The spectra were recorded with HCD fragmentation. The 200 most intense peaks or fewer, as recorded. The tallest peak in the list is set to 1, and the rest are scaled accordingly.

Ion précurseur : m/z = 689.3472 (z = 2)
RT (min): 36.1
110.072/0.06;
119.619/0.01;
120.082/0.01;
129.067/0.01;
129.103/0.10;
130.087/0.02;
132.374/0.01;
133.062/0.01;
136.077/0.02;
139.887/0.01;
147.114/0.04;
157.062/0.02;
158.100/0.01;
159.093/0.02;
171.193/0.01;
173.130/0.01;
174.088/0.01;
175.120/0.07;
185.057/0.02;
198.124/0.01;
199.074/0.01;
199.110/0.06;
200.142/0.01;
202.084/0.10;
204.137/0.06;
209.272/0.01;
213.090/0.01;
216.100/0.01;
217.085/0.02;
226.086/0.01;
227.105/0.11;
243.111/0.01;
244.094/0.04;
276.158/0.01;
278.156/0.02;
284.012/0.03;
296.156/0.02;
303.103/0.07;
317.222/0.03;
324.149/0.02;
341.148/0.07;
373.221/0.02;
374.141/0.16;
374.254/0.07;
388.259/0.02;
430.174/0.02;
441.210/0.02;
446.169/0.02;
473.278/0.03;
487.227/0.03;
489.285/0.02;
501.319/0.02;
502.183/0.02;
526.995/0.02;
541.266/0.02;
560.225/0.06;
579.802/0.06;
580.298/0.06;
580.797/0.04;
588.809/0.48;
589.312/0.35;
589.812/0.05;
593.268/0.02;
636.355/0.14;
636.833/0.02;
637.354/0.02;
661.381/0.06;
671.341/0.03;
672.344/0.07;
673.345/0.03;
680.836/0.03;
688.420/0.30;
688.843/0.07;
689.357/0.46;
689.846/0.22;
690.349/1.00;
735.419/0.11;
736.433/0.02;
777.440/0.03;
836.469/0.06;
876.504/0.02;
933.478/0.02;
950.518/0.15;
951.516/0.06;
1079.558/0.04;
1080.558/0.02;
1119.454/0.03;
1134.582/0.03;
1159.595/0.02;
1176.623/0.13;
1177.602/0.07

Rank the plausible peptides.
SNPENTVFDAKR (0.99)

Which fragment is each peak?
immonium F at 120.082; a2 at 174.088; y1 at 175.120; b2-NH3 at 185.057; PE-CO internal at 199.110; AK internal at 200.142; b2 at 202.084; NT internal at 216.100; EN-H2O internal at 226.086; PE internal at 227.105; EN internal at 244.094; NPE internal at 341.148; y3 at 374.254; y4 at 489.285; PENTV internal at 541.266; y10-H2O 2+ at 579.802; y10-H2O 2+ iso1 at 580.298; y10-H2O 2+ iso2 at 580.797; y10 2+ at 588.809; y10 2+ iso1 at 589.312; y10 2+ iso2 at 589.812; y5 at 636.355; y11-H2O 2+ at 636.833; y5 iso1 at 637.354; precursor-NH3 2+ at 680.836; y6 at 735.419; y7 at 836.469; y8-NH3 at 933.478; y8 at 950.518; y8 iso1 at 951.516; y9 at 1079.558; y9 iso1 at 1080.558; y10-NH3 at 1159.595; y10 at 1176.623

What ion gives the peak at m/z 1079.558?
It is y9 at m/z 1079.558: the last 9 residues (ENTVFDAKR), charge 1+.

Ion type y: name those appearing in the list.
y1, y3, y4, y5, y6, y7, y8, y9 and y10.